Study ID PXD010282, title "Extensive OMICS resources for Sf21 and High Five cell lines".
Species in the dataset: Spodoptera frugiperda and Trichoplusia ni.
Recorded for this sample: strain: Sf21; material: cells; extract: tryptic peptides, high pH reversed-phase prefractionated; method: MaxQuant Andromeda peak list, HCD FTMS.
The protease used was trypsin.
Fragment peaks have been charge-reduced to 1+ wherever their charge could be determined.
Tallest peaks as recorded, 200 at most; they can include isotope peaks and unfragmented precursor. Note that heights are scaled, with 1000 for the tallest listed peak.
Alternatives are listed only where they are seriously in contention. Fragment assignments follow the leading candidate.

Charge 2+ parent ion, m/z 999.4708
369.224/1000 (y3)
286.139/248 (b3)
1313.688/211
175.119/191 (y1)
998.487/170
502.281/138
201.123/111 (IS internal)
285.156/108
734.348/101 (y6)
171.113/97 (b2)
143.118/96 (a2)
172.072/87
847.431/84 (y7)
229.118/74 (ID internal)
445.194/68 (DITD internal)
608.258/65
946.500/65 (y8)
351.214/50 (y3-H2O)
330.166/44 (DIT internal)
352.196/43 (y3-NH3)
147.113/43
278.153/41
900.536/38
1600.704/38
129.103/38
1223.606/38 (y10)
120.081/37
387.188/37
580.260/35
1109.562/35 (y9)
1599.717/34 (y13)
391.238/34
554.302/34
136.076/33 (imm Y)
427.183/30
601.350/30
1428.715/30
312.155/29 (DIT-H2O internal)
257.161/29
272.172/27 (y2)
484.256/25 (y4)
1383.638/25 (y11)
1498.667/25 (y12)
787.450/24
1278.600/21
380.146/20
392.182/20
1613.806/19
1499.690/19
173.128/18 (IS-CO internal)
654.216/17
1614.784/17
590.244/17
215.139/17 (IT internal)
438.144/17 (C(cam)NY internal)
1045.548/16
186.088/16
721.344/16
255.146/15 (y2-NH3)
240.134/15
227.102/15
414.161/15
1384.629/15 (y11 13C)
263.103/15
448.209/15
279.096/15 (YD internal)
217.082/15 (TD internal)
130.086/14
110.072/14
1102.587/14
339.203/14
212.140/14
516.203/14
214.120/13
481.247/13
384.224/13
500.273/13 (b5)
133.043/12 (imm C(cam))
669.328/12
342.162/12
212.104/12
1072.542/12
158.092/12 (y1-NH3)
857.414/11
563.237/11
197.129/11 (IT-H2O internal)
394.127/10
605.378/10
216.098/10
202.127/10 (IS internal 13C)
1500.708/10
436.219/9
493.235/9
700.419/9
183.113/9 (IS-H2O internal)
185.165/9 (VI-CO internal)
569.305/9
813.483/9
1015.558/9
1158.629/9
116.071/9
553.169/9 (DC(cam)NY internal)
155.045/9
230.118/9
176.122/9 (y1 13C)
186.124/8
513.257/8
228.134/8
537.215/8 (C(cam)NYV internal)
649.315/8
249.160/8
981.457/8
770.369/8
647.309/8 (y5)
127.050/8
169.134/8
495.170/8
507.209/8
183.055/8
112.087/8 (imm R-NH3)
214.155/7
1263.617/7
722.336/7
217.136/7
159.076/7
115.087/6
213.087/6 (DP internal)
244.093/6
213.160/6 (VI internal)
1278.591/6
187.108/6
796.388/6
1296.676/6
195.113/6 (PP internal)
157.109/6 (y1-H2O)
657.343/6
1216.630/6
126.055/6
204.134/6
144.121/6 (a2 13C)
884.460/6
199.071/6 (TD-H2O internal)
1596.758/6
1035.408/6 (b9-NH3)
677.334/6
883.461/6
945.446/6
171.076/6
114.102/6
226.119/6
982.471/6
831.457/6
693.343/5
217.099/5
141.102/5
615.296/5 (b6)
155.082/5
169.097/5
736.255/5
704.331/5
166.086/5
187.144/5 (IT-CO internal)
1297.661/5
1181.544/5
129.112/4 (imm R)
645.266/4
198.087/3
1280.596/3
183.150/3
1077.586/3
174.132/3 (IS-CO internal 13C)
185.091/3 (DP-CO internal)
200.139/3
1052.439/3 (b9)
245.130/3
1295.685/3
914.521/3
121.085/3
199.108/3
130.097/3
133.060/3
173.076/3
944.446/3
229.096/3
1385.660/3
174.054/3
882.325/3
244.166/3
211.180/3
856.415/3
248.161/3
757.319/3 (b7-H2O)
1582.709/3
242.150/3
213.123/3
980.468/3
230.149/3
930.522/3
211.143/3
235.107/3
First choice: GIDITDC(cam)NYVISYDPPR
Posterior probability: 99%
Formula: C87H132N22O30S
Theoretical neutral mass: 1996.9200 Da
Error: +3.5 ppm
Intensity explained: 55%
Source protein: ATP-dependent RNA helicase (LOC118276904, A0A9R0ERK2)
Protein's organism: Spodoptera frugiperda
Measured neutral mass: 1996.927 Da
Order taken from the database: G1-I2